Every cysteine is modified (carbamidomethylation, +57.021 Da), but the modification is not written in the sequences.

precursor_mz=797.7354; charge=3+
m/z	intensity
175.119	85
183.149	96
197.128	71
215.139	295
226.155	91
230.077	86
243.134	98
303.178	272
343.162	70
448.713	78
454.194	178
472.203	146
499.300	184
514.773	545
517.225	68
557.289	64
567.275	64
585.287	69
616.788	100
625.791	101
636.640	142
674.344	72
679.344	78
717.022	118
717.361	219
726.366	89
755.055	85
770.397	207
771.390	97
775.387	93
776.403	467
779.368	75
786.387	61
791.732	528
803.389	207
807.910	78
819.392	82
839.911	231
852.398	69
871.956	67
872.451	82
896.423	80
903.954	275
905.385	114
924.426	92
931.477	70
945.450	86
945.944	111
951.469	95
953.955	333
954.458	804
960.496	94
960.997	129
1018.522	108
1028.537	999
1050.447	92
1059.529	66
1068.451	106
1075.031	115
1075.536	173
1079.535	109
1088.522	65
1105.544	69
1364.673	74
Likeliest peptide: ELNDLKEFNM[Oxidation]IPKEELEQR 99%
PTMs: oxidation on M10; Molecular formula: C103H167N27O36S; Bond coverage: 12 of 18; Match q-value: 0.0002; Protein's organism: Saccharomyces cerevisiae; Order taken from the database: E1-L2, N3-D4, F8-M10, E15-E17
Identified fragments: 175.119 (y1+), 215.139 (a2+), 226.155 (int PK), 230.077 (int ND), 243.134 (b2+), 303.178 (y2+), 343.162 (int LND), 454.194 (b4-H2O+), 472.203 (b4+), 514.773 (y8++), 557.289 (a5+), 567.275 (b5-H2O+), 585.287 (b5+), 616.788 (b10-H2O++), 625.791 (b10++), 674.344 (y5+), 717.022 (y17+++), 717.361 (y17+++ isotope), 726.366 (int PKEELE), 775.387 (y12++), 776.403 (parent-CH4SO+++), 786.387 (b13-NH3++), 791.732 (parent-H2O+++), 803.389 (y6+), 807.910 (y13-CH4SO++), 839.911 (y13++), 871.956 (y14-CH4SO++), 872.451 (y14-CH4SO++ isotope), 903.954 (y14++), 931.477 (y7+), 960.496 (y15++), 960.997 (y15++ isotope), 1028.537 (y8+), 1075.031 (y17++), 1075.536 (y17++ isotope)

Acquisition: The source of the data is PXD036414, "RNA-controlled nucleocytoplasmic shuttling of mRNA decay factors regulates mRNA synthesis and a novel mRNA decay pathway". The specimen is from Saccharomyces cerevisiae. The sample: treatment: anti-FLAG pull-down (bait Xrn1-FLAG); extract: SDS-PAGE in-gel tryptic digest. Digest: trypsin. Spectra from Q Exactive, fragmentation method HCD.